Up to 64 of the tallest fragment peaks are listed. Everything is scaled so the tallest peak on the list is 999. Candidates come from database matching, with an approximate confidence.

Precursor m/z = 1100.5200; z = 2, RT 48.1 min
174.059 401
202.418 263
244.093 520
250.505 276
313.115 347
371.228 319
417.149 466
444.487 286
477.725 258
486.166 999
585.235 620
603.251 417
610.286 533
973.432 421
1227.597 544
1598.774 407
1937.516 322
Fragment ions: 610.286 [y5+], 1227.597 [y10+], 174.059 [b1+], 417.149 [b3+], 603.251 [b5+], 973.432 [b8+], 486.166 [b4-H2O+], 585.235 [b5-H2O+], 244.093 [int(NE)]
Plausible peptides:
  [Acetyl]-MNESVEQLFDELISDFNK - probable
PTMs: acetylation on the N-terminus; Molecular formula: C96H146N22O35S; Calculated monoisotopic mass: 2199.0042 Da; Cleavages seen: 5 of 17

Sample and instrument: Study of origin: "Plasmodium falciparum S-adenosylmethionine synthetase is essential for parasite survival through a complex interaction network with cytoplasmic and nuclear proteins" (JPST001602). Sample details: organism: Plasmodium falciparum; strain: NF54; extract: streptavidin pull-down of biotinylated proteins; method: nanoLC-MS/MS Orbitrap Exploris 480 DDA positive mode. Enzyme: trypsin. The data were collected using HCD fragmentation.